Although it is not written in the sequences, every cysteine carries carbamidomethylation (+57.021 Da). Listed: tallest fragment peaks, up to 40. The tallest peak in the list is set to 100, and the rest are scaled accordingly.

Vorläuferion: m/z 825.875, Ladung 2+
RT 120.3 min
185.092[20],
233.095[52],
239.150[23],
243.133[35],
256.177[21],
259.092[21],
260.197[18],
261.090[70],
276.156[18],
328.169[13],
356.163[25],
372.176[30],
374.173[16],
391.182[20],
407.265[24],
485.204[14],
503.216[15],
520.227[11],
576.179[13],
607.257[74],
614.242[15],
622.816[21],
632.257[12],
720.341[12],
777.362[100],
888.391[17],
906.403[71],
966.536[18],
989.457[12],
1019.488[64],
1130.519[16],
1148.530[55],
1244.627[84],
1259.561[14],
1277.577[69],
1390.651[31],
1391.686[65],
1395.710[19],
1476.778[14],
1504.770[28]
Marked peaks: {"a2": 233.095, "int(IE)": 243.133, "int(EE)": 259.092, "b2": 261.090, "y2": 276.156, "b3-H2O": 356.163, "int(IEE)": 372.176, "b3": 374.173, "y3": 391.182, "b4-H2O": 485.204, "b4": 503.216, "y4": 520.227, "y5": 607.257, "b5-H2O": 614.242, "b5": 632.257, "y6": 720.341, "y7": 777.362, "y8-H2O": 888.391, "y8": 906.403, "y9": 1019.488, "y10-H2O": 1130.519, "y10": 1148.530, "y11-H2O": 1259.561, "y11": 1277.577, "y12": 1390.651}
Peptide matches:
- EMIEELEGISEDEK (almost certain, 99%)
Calculated mass: 1649.7342 Da
Backbone bonds with an ion: 11 of 13
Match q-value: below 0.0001
Protein's organism: Aquifex aeolicus
Residues the ladder does not order: E1-M2, E13-K14
Probable second peptide in the scan: VRPGVEQTVYDFIK [z=2] - b2 256.177, y2 260.197, y3 407.265, b9 966.536, b11 1244.627, b12 1391.686, y12 1395.710, b13 1504.770

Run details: The sample originates from Aquifex aeolicus. Sample details: strain: VF5; material: cells; medium: SME mineral medium with thiosulfate under H2/CO2; time: late exponential phase; extract: total protein extract (5% SDS), S-Trap digestion. Cleaved with trypsin. Instrument used: Q Exactive. Fragmentation used: HCD.